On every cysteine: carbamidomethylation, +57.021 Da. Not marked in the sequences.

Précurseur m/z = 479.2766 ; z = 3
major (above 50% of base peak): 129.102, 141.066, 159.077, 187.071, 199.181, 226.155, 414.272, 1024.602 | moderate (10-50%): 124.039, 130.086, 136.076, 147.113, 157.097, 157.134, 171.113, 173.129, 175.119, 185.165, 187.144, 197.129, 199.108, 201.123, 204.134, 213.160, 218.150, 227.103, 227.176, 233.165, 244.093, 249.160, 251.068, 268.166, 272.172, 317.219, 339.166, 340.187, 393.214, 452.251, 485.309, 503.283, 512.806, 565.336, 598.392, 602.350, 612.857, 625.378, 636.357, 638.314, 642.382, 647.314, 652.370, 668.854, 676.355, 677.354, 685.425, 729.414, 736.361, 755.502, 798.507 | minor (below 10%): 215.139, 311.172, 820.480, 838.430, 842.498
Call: GEPKPELSLAPVAK
Posterior probability: 99%
Elemental formula: C65H110N16O20; Calculated monoisotopic mass: 1434.8082 Da; Error: -0.2 ppm; Explained intensity: 48%; Cleavages seen: 10 of 13; Precursor neutral mass: 1434.808 Da; Order not fixed by the main ion series: G1-E2, P3-K4, P5-E6
Peak labels: y1-H2O (129.102), y1-NH3 (130.086), y1 (147.113), a2 (159.077), b2 (187.071), y2-NH3 (201.123), y2 (218.150), APV internal (268.166), y3 (317.219), PEL internal (340.187), y4 (414.272), EPKP internal (452.251), y5 (485.309), y10²⁺ (512.806), PKPEL internal (565.336), y6 (598.392), y12²⁺ (625.378), b13-H2O²⁺ (636.357), b6 (638.314), PKPELS internal (652.370), y7 (685.425), y8 (798.507), b8 (838.430), y10 (1024.602)

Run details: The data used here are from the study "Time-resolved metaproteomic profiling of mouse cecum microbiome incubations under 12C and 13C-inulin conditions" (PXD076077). The sample was digested using trypsin. Peptides were fragmented with HCD and the spectra were recorded on Orbitrap Fusion.